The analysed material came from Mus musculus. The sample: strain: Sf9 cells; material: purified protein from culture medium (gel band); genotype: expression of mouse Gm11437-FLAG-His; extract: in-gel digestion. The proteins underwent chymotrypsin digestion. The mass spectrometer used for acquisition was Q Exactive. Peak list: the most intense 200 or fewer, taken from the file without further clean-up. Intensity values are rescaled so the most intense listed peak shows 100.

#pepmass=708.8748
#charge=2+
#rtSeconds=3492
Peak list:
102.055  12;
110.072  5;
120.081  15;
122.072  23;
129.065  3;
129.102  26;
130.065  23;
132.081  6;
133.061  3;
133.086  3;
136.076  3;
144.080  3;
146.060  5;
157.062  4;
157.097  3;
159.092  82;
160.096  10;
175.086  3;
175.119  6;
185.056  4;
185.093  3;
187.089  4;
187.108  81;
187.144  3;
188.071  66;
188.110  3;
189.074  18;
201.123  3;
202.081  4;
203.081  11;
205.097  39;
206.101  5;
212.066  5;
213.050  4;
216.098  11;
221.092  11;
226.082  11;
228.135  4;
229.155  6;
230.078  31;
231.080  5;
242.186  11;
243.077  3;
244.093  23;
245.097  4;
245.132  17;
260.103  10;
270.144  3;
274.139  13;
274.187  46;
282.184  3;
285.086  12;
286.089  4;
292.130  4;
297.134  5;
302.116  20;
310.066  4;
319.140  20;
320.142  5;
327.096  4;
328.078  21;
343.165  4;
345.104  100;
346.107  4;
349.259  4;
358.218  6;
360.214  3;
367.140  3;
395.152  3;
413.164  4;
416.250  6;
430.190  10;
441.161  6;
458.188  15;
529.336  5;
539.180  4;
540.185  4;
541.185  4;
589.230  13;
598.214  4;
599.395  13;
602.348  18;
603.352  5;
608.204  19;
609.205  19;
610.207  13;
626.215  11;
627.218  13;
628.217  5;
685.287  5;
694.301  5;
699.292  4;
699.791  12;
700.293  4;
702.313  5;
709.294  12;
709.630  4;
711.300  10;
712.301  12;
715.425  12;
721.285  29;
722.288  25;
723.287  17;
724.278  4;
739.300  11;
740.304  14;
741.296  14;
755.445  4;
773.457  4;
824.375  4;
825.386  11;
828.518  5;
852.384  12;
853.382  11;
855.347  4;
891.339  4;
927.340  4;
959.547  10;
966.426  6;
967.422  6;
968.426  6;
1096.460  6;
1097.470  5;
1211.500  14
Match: DNDIMLIKLSSPA
Match probability: 99%
Alternative assignments: nothing close
Formula: C61H105N15O21S | Theoretical neutral mass: 1415.7330 Da | Mass error: +1.4 ppm | Source protein: Trypsin (P00761) | Location: 90-102 | Precursor neutral mass: 1415.735 Da | Specificity: one end was not made by the enzyme
Peak annotations: 187.108 y2, 274.139 y3, 602.348 y6, 715.425 y7, 358.218 y7^2+, 828.518 y8, 959.547 y9, 230.078 b2, 345.104 b3, 458.188 b4, 589.230 b5, 702.313 b6, 343.165 y4-H2O, 212.066 b2-H2O, 213.050 b2-NH3, 327.096 b3-H2O, 328.078 b3-NH3, 441.161 b4-NH3, 685.287 b6-NH3, 202.081 a2, 430.190 a4, 416.250 internal KLSS, 188.110 y2 M+1, 231.080 b2 M+1, 346.107 b3 M+1, 603.352 y6 M+1